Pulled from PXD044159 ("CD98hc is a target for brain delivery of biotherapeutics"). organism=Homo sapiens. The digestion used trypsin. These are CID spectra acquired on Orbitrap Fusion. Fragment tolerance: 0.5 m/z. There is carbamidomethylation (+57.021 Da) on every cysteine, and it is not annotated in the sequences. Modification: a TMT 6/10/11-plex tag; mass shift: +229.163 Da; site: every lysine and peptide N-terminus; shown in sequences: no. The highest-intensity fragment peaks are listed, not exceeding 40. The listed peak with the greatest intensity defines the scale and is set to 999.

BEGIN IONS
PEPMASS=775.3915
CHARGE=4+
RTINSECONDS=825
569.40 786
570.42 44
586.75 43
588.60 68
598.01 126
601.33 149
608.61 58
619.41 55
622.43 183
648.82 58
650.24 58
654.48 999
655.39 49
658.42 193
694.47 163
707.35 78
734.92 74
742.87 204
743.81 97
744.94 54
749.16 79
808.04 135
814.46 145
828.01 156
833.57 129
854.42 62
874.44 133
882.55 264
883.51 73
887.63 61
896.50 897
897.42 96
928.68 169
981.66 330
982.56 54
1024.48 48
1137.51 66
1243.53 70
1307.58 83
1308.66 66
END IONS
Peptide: GDRGENGSP[Oxidation]GAP[Oxidation]GAP[Oxidation]GHP[Oxidation]GP[Oxidation]P[Oxidation]GPVGPAGK [30%]; alternatively anything else [70%]
Measured neutral mass: 3097.537 Da
Fragment matches:
569.40,y10++
586.75,b10++
598.01,y11++ or b17+++
601.33,y4
619.41,y18+++
622.43,b11++
654.48,y12++
658.42,y5
707.35,b13++
742.87,b14++
808.04,y15++
814.46,b24+++
828.01,b16++
833.57,b25+++
854.42,y7
896.50,b17++
928.68,y18++
981.66,b19++
1024.48,y9
1137.51,y10
1243.53,b11
1307.58,y12
1308.66,y12 13C